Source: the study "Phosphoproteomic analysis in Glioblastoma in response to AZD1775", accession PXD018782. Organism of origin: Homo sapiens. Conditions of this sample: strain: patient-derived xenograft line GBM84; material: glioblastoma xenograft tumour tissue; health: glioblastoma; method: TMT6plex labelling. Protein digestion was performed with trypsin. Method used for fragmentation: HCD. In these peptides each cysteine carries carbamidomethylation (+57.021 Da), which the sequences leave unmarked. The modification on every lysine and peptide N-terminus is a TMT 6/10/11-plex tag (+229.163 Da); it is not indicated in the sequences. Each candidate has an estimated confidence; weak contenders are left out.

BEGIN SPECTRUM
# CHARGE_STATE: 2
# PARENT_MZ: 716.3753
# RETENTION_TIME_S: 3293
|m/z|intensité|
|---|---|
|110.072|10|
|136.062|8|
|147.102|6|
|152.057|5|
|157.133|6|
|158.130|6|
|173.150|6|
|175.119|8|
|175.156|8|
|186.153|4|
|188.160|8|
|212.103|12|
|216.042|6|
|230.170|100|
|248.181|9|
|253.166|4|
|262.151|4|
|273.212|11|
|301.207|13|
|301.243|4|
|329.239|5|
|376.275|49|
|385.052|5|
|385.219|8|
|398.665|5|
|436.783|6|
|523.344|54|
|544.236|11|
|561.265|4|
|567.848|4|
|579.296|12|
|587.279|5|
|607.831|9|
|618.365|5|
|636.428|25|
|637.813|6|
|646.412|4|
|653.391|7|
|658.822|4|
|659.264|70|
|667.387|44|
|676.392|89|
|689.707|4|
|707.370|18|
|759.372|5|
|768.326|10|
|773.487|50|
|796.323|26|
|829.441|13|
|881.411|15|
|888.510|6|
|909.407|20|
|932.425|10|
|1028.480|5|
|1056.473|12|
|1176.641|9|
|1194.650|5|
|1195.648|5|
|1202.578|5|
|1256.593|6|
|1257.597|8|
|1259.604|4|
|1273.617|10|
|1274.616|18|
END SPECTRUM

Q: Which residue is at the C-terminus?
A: It is lysine (K).

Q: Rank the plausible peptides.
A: AY[Phospho]DHLFK
Estimated confidence: 99%

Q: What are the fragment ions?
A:
- immonium H, 110.072
- immonium Y(ph), 216.042
- whole tag, 230.170
- a1, 273.212
- b1, 301.207
- y1, 376.275
- b4^2+, 398.665
- y2, 523.344
- b2, 544.236
- y3, 636.428
- b3, 659.264
- parent-H3PO4^2+, 667.387
- parent-H2O^2+, 707.370
- a4, 768.326
- y4, 773.487
- b4, 796.323
- a5, 881.411
- y5, 888.510
- b5, 909.407
- a6, 1028.480
- b6, 1056.473

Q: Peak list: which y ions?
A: y1, y2, y3, y4 and y5.